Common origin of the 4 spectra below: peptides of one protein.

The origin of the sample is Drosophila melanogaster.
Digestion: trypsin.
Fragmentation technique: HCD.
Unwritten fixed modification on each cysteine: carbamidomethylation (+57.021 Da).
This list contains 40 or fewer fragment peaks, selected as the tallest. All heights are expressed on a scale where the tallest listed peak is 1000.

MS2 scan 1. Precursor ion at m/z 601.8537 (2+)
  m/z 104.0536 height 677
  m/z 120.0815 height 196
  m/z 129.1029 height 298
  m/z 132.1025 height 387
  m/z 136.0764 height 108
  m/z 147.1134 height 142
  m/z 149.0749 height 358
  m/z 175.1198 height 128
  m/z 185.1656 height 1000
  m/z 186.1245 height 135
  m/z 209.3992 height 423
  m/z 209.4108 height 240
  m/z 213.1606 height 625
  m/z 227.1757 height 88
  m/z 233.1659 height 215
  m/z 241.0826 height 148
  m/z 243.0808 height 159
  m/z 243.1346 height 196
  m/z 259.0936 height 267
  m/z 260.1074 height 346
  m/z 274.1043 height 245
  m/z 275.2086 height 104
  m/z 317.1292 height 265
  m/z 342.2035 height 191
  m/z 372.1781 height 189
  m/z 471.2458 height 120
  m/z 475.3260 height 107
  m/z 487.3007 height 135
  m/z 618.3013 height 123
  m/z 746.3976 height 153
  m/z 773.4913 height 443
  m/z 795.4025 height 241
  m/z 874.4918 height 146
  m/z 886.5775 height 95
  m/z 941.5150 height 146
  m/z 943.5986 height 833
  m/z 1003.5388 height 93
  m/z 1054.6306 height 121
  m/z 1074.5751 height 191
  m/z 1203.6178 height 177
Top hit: MQGLGLQSLKK
How sure: confident, 99%
Assigned peaks: imm M (104.05) | y1-H2O+ (129.10) | y1+ (147.11) | b2-NH3+ (243.08) | b2+ (260.11) | y2+ (275.21) | b3+ (317.13) | y4+ (475.33) | y7+ (773.49) | y8+ (886.58) | y9+ (943.60) | y10-NH3+ (1054.63)

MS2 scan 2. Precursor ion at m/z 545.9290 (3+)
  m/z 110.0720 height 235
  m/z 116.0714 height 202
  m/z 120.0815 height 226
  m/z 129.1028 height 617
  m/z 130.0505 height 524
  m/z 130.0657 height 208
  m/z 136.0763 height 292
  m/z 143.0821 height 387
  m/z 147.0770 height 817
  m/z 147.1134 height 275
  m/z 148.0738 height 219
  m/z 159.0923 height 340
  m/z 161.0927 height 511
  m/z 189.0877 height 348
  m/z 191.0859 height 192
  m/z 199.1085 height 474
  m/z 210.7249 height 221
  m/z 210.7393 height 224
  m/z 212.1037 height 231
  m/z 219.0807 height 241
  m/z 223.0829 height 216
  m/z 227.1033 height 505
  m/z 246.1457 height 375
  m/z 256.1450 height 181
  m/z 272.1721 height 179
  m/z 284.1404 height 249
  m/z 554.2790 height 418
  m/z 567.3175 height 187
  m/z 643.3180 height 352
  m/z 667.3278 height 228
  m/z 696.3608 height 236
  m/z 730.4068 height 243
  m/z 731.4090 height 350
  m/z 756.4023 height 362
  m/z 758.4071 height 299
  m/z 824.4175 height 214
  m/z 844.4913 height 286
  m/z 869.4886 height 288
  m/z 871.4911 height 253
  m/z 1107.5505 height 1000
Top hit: TSNPEPWQEYKEK
How sure: confident, 99%
Assigned peaks: y1-H2O+ (129.10) | imm Y (136.08) | y1+ (147.11) | imm W (159.09) | a2+ (161.09) | b2+ (189.09) | y8++ (554.28) | y4+ (567.32) | y10++ (667.33) | y5+ (696.36) | y6+ (824.42) | y8+ (1107.55)

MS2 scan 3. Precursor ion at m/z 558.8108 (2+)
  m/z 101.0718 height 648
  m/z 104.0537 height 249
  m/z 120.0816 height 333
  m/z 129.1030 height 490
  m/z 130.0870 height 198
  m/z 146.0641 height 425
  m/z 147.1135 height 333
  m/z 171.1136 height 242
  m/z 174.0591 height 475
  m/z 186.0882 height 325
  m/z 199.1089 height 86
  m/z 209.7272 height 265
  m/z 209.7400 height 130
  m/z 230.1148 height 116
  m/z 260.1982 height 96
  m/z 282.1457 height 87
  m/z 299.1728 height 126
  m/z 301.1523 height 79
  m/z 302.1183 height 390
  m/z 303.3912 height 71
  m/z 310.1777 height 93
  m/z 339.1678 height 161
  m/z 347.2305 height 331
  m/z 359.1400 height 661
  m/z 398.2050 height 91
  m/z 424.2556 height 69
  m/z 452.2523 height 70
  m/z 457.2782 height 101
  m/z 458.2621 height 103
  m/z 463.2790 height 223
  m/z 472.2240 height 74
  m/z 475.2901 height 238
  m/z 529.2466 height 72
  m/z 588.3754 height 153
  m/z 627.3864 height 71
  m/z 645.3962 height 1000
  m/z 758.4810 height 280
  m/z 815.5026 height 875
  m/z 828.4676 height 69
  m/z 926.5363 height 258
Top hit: [+42.0106]-MQGLGLQSLK
How sure: confident, 99%
Assigned peaks: imm Q (101.07) | imm M (104.05) | y1-H2O+ (129.10) | y1-NH3+ (130.09) | a1+ (146.06) | y1+ (147.11) | internal GL (171.11) | b1+ (174.06) | internal QG (186.09) | y2+ (260.20) | internal QGL (299.17) | b2+ (302.12) | y3+ (347.23) | b3+ (359.14) | y4-H2O+ (457.28) | y4-NH3+ (458.26) | y9-H2O++ (463.28) | b4+ (472.22) | y4+ (475.29) | b5+ (529.25) | y5+ (588.38) | y6-H2O+ (627.39) | y6+ (645.40) | y7+ (758.48) | y8+ (815.50) | y9-NH3+ (926.54)

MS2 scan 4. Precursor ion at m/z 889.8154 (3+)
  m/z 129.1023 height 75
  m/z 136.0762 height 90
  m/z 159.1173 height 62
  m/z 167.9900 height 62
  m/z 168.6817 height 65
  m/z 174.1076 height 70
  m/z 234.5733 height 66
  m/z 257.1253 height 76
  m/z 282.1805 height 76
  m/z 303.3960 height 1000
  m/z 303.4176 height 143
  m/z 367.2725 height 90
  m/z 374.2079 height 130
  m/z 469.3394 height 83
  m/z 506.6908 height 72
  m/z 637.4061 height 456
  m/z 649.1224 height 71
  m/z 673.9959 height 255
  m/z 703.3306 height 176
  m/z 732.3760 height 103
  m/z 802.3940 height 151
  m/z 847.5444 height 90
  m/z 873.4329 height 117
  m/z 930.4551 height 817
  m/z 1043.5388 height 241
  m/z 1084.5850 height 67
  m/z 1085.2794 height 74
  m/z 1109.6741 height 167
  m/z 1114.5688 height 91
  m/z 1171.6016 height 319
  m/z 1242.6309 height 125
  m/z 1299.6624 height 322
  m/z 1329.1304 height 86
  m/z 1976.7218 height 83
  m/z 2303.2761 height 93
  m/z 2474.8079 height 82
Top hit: KNPALIPLYVCVGAGAIGAVYYMAR
How sure: confident, 99%
Assigned peaks: imm Y (136.08) | internal GAGA (257.13) | internal PAL (282.18) | internal PLY (374.21) | b6+ (637.41) | y5+ (703.33) | internal PLYVCV (732.38) | y6+ (802.39) | b8+ (847.54) | y7+ (873.43) | y8+ (930.46) | y9+ (1043.54) | b10+ (1109.67) | y10+ (1114.57) | y11+ (1171.60) | y12+ (1242.63) | y13+ (1299.66)

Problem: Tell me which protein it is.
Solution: GEO09626p1 (ND-MLRQ, Q8SYJ2).

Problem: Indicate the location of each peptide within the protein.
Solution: MQGLGLQSLK (1-10), MQGLGLQSLKK (1-11), KNPALIPLYVCVGAGAIGAVYYMAR (11-35), TSNPEPWQEYKEK (48-60).

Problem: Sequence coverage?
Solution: They cover 48 of 83 residues (58%).